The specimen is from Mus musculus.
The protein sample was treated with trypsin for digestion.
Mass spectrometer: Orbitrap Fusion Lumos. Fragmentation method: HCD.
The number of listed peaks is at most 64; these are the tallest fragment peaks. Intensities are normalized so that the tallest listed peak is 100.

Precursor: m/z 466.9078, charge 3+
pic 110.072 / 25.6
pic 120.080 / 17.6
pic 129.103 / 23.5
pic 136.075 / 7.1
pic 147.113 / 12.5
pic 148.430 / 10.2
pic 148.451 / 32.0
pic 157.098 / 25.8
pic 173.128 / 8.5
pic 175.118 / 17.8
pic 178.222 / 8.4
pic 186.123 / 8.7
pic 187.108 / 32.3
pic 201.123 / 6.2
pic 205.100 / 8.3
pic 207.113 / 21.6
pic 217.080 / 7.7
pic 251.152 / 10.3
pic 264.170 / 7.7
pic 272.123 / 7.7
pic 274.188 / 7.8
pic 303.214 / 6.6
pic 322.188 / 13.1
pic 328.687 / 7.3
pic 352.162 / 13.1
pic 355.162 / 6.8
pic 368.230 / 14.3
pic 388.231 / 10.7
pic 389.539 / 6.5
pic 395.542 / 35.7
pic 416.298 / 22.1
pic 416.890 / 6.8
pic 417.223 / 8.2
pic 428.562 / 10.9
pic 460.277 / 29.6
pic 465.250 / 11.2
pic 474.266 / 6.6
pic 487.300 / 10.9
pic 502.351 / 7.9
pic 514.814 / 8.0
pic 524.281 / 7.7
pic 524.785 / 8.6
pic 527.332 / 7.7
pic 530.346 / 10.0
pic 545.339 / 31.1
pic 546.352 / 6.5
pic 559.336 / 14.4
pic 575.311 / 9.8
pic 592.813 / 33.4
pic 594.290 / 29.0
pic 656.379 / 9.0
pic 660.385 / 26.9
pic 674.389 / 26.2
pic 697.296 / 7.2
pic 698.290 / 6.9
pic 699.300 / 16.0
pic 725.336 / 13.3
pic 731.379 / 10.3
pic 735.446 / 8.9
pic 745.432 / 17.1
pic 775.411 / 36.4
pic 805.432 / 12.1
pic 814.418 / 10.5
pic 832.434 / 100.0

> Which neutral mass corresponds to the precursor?
1397.702 Da. Working: subtract the proton mass 1.00728 from the m/z, then multiply by 3.

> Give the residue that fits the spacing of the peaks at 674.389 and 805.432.
That is a gap of 131.043, so it matches methionine (M) (residue mass 131.040).

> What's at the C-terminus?
Lysine (K).

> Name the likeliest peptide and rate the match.
DVHLEMEEIRK (prob. 0.99)

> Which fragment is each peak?
y1+ 147.11; y2+ 303.21; y3+ 416.30; y4+ 545.34; y5+ 674.39; y6+ 805.43; y8++ 524.28; y9++ 592.81; y9+++ 395.54; y10+++ 428.56; b3+ 352.16; b4+ 465.25; b5+ 594.29; b6+ 725.34; y1-H2O+ 129.10; y4-H2O+ 527.33; y4-H2O++ 264.17; y5-H2O+ 656.38; y5-H2O++ 328.69; a2+ 187.11; Imm-H 110.07; y8++ iso1 524.79